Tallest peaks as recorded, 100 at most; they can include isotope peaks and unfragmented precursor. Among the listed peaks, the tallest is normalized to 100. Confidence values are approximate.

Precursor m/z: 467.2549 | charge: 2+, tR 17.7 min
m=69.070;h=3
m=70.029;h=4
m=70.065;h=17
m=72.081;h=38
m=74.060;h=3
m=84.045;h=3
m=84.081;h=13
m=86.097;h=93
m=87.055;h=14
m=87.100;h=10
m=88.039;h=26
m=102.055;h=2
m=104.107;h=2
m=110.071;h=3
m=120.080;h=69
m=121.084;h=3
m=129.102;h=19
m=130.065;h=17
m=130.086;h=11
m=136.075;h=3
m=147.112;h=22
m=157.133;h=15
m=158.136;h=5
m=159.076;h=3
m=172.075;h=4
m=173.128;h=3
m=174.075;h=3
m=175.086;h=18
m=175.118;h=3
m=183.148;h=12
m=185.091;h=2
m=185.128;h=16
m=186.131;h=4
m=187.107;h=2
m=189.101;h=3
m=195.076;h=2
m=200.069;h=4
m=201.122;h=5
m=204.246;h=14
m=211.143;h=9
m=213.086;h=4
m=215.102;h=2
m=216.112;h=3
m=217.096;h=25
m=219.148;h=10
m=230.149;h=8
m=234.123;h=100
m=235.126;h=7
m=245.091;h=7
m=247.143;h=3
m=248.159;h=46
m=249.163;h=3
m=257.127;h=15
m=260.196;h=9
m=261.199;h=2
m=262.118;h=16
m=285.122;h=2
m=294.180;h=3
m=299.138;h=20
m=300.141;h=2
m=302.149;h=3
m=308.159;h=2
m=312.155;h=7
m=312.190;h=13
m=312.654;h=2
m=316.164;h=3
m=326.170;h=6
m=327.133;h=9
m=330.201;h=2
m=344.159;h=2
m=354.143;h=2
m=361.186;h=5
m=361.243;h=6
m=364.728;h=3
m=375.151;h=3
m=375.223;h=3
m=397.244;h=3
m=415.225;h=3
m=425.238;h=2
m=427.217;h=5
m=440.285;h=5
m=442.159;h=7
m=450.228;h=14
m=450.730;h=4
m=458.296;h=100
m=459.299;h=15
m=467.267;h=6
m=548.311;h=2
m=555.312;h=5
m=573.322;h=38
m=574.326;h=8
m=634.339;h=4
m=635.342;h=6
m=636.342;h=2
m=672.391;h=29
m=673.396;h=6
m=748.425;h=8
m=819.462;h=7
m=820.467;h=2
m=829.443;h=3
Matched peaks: y4 458.296 | a2 234.123 | imm L/I 86.097 | imm F 120.080 | y2 248.159 | imm V 72.081 | y5 573.322 | y6 672.391 | imm D 88.039 | y1 147.112 | y1-H2O 129.102 | imm P 70.065 | b2 262.118 | y4 M+1 459.299 | a1 87.055 | int(PIT) 312.190 | imm K-NH3 84.081 | int(PI-CO) 183.148 | y1-NH3 130.086 | imm L/I M+1 87.100 | int(FV-CO) 219.148 | int(PI) 211.143 | y2-H2O 230.149 | y5 M+1 574.326 | a2 M+1 235.126 | int(VDP) 312.155 | y7 819.462 | b2-NH3 245.091 | y6 M+1 673.396 | int(DPI) 326.170 | y3 361.243 | int(DPIT) 427.217 | b3 361.186 | y4-H2O 440.285 | y5-H2O 555.312 | int(DP) 213.086 | imm F M+1 121.084 | int(PIT-H2O) 294.180 | imm T 74.060 | y2 M+1 249.163 | int(FV) 247.143 | int(VD) 215.102 | int(DP-CO) 185.091 | int(VD-CO) 187.107 | b3-NH3 344.159 | y7 M+1 820.467 | int(VDPI) 425.238
Match: NFVDPITK
Reliability: near certain
Molecular formula: C43H68N10O13 | Monoisotopic mass: 932.4967 Da | Share of listed intensity explained: 73% | Bond coverage: 7 of 7 | Organism: Mus musculus

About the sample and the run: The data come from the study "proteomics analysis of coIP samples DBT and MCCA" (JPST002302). The sample material stems from Mus musculus. The peptides result from digestion with trypsin. Which instrument and fragmentation? Q Exactive and HCD.